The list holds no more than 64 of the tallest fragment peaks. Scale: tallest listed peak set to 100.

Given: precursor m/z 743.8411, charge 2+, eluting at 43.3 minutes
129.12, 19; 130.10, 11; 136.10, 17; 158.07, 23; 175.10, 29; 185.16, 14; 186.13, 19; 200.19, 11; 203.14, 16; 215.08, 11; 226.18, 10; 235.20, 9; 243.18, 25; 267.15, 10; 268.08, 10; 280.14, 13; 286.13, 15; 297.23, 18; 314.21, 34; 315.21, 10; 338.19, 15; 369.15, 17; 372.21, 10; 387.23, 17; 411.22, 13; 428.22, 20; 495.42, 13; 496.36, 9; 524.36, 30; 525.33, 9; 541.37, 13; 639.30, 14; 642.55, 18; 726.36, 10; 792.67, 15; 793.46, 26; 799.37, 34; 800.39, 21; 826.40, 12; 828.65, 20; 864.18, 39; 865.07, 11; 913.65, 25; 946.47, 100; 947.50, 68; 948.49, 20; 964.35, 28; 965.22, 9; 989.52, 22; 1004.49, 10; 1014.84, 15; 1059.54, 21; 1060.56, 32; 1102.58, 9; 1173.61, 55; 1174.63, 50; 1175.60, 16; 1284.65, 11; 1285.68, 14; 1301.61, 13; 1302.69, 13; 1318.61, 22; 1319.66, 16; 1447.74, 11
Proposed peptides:
#1 NAQNIFC[Carbamidomethyl]DSVYR [0.99]
Molecular formula: C63H95N19O21S
Calculated monoisotopic mass: 1485.6671 Da
Mass error: +0.4 ppm
Matched intensity: 50%
Bonds covered: 9 of 11
Protein: Nebulin (NEB, P20929)
Peak annotations:
175.10 → y1
338.19 → y2
524.36 → y4
639.30 → y5
799.37 → y6
946.47 → y7
1059.54 → y8
1173.61 → y9
1301.61 → y10
186.13 → b2
314.21 → b3
428.22 → b4
541.37 → b5
297.23 → b3-NH3
411.22 → b4-NH3
286.13 → a3
158.07 → a2 or y1-NH3
1284.65 → y10-NH3 or a11
136.10 → immonium Y
525.33 → y4 isotope
800.39 → y6 isotope
947.50 → y7 isotope
1174.63 → y9 isotope

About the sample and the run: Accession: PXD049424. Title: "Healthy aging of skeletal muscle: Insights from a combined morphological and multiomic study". Sample organism: Homo sapiens. Recorded for this sample: material: skeletal muscle biopsy; clinical group: healthy (no neuromuscular disorder); extract: whole tissue protein lysate, tryptic digest. Digested with trypsin. Instrument: Orbitrap Fusion Lumos, HCD. Low-resolution MS/MS; allow 0.5 m/z on fragment masses.